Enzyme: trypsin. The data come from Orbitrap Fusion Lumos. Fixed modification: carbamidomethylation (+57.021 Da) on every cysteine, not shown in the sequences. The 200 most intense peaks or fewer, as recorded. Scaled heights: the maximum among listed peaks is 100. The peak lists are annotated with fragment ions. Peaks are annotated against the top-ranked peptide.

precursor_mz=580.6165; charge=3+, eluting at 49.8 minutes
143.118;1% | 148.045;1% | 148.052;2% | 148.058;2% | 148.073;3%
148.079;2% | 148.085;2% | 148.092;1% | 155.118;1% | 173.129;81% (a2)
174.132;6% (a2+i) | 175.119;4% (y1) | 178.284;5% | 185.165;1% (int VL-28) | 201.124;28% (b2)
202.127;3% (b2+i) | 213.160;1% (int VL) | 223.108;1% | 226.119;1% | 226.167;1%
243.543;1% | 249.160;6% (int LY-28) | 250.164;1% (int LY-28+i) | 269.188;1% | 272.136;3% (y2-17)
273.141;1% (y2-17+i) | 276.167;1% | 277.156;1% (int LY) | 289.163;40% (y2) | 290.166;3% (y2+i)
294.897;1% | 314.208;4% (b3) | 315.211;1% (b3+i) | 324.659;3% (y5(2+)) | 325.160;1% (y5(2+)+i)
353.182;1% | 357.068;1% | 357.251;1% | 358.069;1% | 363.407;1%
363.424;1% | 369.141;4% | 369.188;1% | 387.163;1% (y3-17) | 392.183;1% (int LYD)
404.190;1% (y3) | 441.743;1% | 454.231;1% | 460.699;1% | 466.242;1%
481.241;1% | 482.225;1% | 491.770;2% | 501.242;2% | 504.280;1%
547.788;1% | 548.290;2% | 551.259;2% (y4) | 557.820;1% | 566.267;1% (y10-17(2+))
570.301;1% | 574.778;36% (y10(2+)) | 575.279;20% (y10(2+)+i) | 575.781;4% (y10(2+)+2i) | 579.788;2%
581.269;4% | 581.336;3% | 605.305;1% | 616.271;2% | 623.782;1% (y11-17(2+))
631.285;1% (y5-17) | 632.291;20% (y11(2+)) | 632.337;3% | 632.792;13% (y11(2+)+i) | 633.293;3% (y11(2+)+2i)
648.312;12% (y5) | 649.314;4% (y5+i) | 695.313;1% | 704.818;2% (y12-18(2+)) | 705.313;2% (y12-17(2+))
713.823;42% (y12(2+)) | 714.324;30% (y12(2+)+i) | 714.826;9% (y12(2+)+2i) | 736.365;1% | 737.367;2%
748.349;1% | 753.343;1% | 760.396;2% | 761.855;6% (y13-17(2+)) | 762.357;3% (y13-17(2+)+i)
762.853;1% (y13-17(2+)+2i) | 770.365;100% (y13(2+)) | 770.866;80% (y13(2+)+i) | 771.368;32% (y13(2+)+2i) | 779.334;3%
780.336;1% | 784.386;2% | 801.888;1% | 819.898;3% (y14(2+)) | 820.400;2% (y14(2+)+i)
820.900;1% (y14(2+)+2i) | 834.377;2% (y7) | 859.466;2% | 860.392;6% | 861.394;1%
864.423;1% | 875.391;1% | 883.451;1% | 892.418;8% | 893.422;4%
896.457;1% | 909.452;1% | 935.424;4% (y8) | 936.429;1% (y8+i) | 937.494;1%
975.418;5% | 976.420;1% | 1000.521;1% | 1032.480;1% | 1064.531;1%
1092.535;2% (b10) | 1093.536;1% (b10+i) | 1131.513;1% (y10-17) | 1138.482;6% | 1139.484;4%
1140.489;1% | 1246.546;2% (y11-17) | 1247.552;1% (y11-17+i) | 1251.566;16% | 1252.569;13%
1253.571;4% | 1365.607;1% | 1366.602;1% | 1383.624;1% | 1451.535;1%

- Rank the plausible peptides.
  TVLYDGRTGEPFDNR (high, 99%)

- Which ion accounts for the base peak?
  The ion at m/z 770.365 is y13(2+), corresponding to the last 13 residues (LYDGRTGEPFDNR), charge 2+.